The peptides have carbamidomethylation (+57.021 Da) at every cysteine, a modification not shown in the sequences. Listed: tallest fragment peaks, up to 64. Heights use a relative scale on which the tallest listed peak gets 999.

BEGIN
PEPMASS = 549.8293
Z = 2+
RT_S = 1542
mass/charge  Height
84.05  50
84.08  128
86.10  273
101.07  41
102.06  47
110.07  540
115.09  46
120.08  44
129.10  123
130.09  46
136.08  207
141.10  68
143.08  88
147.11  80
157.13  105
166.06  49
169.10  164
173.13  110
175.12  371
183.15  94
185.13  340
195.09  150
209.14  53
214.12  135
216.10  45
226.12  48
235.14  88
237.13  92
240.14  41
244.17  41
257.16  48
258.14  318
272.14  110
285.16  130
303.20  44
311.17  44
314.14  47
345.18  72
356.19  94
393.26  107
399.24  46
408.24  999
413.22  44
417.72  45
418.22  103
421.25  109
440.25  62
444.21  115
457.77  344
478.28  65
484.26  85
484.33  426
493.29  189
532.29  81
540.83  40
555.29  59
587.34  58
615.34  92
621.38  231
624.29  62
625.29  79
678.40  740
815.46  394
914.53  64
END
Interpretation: LAVHGHPLVR - 99%
Modifications: none | Chemical formula: C50H83N17O11 | Bond coverage: 7 of 9 | Protein: HupV protein (EHO51_17470, A0A3G8M8Q1) | Protein positions: 338-347
Fragment matches: 86.10 [Imm-L/I]; 110.07 [Imm-H]; 157.13 [a2]; 175.12 [y1]; 185.13 [b2]; 195.09 [internal HG]; 209.14 [internal VH-CO]; 237.13 [internal VH]; 257.16 [y2-NH3]; 393.26 [a4]; 408.24 [y7++]; 421.25 [b4]; 457.77 [y8++]; 478.28 [b5]; 484.33 [y4]; 493.29 [y9++]; 540.83 [prec-H2O++]; 587.34 [a6]; 615.34 [b6]; 621.38 [y5]; 678.40 [y6]; 815.46 [y7]; 914.53 [y8]

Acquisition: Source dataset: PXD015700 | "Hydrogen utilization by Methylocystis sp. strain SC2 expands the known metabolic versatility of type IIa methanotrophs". The sample is from Methylocystis hydrogenophila. Sample conditions: strain: SC2; material: cells. The peptides result from digestion with trypsin. Run on Q Exactive.